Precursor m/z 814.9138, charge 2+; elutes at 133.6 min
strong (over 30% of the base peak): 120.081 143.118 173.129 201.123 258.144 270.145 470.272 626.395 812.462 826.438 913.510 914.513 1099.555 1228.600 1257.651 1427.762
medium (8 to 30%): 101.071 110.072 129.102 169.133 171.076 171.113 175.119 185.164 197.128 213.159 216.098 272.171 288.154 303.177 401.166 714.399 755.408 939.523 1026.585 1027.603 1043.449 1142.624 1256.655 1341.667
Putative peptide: STVLEC[Carbamidomethyl]IAEGVPTPR (high)
Modifications: carbamidomethylation on C6; Elemental formula: C69H117N19O24S; Calculated mass: 1627.8240 Da; Error: -6.7 ppm; Intensity explained: 28%; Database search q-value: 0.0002; Protein's organism: Homo sapiens; Observed mass: 1627.813 Da; Order taken from the database: S1-V3, E9-V11, P12-T13
Marked peaks: 470.272 y4; 826.438 y8; 270.145 b3-18; 1099.555 y10; 1228.600 y11; 175.119 y1; 939.523 y9; 755.408 y7; 288.154 b3; 1341.667 y12; 272.171 y2; 171.076 b2-18

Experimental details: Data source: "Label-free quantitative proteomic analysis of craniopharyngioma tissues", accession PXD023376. Derived from Homo sapiens. Conditions of this sample: material: tumor tissue; clinical group: adamantinomatous craniopharyngioma. Enzyme used for proteolysis: trypsin. Acquisition: HCD on Q Exactive Plus.